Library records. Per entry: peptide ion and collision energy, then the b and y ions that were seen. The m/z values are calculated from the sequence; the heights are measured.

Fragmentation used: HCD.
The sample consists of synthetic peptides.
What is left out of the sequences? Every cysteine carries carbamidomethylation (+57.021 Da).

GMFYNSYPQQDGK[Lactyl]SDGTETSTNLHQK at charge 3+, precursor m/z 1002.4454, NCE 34
147.113 17 y1
189.069 38 b2
275.171 25 y2
336.138 51 b3
412.230 59 y3
525.314 32 y4
639.357 27 y5
709.331 13 y13++
740.405 20 y6
827.437 54 y7
928.485 27 y8
960.392 66 b8
1023.472 14 y18++
1057.527 32 y9
1071.999 100 y19++
1153.530 25 y20++
1158.575 22 y10
1215.596 53 y11
1330.623 26 y12
1417.655 51 y13
1674.793 26 y15

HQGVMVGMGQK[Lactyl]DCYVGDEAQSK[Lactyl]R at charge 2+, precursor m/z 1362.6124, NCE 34
175.119 20 y1
266.125 34 b2
661.363 33 y5
790.405 77 y6
962.454 100 y8
1061.522 30 y9
1224.585 20 y10
1225.582 20 b11

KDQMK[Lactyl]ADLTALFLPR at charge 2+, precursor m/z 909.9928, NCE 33
175.119 46 y1
244.129 65 b2
272.172 30 y2
372.188 11 b3
532.324 19 y4
703.344 16 b5
774.381 10 b6
817.493 27 y7
930.577 48 y8
1002.492 14 b8
1045.604 57 y9
1116.641 100 y10
1447.798 35 y12
1690.883 34 y14

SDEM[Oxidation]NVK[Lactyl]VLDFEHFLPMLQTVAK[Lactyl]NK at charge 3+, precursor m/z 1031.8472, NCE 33
203.066 13 b2
261.156 8 y2
332.109 17 b3
461.272 22 y3
479.144 14 b4
532.309 21 y4
631.377 7 y5
692.256 14 b6
732.425 10 y6
799.940 6 y13++
892.372 5 b7
1052.051 12 y17++
1101.585 13 y18++
1201.643 100 y19++
1201.661 100 y10
1314.745 21 y11
1461.813 9 y12

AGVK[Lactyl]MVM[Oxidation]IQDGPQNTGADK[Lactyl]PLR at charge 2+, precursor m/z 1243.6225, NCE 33
175.119 20 y1
228.134 10 b3
288.203 4 y2
385.256 39 y3
428.250 31 b4
559.291 23 b5
585.372 70 y4
658.359 19 b6
663.344 3 y12++
700.399 9 y5
771.436 4 y6
805.395 15 b7
828.457 22 y7
918.479 7 b8
929.505 17 y8
1043.548 21 y9
1051.498 6 b19++
1268.659 25 y11
1325.681 100 y12
1440.708 41 y13
1568.766 42 y14
1681.850 22 y15
1828.886 10 y16

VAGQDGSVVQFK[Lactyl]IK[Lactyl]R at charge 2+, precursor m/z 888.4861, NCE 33
171.113 46 b2
175.119 89 y1
228.134 45 b3
356.193 14 b4
375.235 36 y2
471.220 10 b5
488.319 28 y3
688.435 37 y4
714.342 18 b8
835.504 83 y5
963.562 94 y6
1062.631 100 y7
1161.699 45 y8
1248.731 26 y9
1288.653 19 b12
1420.779 77 y11

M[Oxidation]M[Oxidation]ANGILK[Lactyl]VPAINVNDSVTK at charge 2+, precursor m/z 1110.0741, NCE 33
147.113 4 y1
248.160 3 y2
295.078 16 b2
366.115 7 b3
434.261 6 y4
480.158 7 b4
537.180 8 b5
549.288 5 y5
650.264 7 b6
663.331 13 y6
762.399 7 y7
763.348 4 b7
876.442 14 y8
893.447 3 b16++
963.464 3 b8
989.526 6 y9
1060.563 2 y10
1062.532 2 b9
1157.616 100 y11
1256.684 23 y12
1456.801 13 y13
1569.885 18 y14
1682.969 2 y15
1739.990 2 y16
1854.033 1 y17

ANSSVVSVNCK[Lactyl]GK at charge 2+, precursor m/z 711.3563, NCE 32
147.113 10 y1
186.087 20 b2
204.134 3 y2
273.119 5 b3
360.151 5 b4
404.250 3 y3
459.220 7 b5
645.320 1 b7
675.838 100 y12++
678.324 2 y5
864.424 5 y7

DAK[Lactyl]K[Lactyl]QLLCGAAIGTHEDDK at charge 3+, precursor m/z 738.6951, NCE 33
147.113 19 y1
187.071 13 b2
262.140 30 y2
322.138 1 y5++
358.185 3 b5++
372.662 1 y6++
377.167 9 y3
387.187 98 b3
401.172 3 y7++
414.727 3 b6++
457.714 9 y8++
471.269 2 b7++
493.233 6 y9++
506.209 11 y4
528.751 2 y10++
557.262 5 y11++
587.304 19 b4
643.268 23 y5
693.820 2 y13++
715.362 16 b5
744.316 14 y6
801.337 100 y7
828.446 24 b6
854.938 3 b15++
914.421 55 y8
941.530 5 b7
985.458 50 y9
1056.496 14 y10
1113.517 60 y11

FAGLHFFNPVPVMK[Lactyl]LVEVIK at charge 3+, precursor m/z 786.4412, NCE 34
147.113 9 y1
219.113 6 b2
260.197 6 y2
467.732 4 b8++
488.308 7 y4
516.259 7 b9++
526.277 15 b5
565.846 7 y9++
587.376 12 y5
614.373 11 y10++
673.346 16 b6
700.460 8 y6
820.414 10 b7
900.576 12 y7
934.457 100 b8
1031.617 20 y8
1049.563 12 b18++
1130.578 10 b10
1130.685 6 y9
1227.738 73 y10

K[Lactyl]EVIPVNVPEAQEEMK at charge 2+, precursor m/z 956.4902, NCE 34
147.113 2 y1
278.153 3 y2
330.166 68 b2
407.196 2 y3
429.234 100 b3
536.238 4 y4
542.318 7 b4
639.371 1 b5
664.297 4 y5
685.835 1 y12++
735.334 10 y6
864.377 2 y7
961.430 62 y8
1060.498 7 y9
1174.541 9 y10
1273.609 3 y11
1370.662 48 y12
1483.746 3 y13
1582.815 1 y14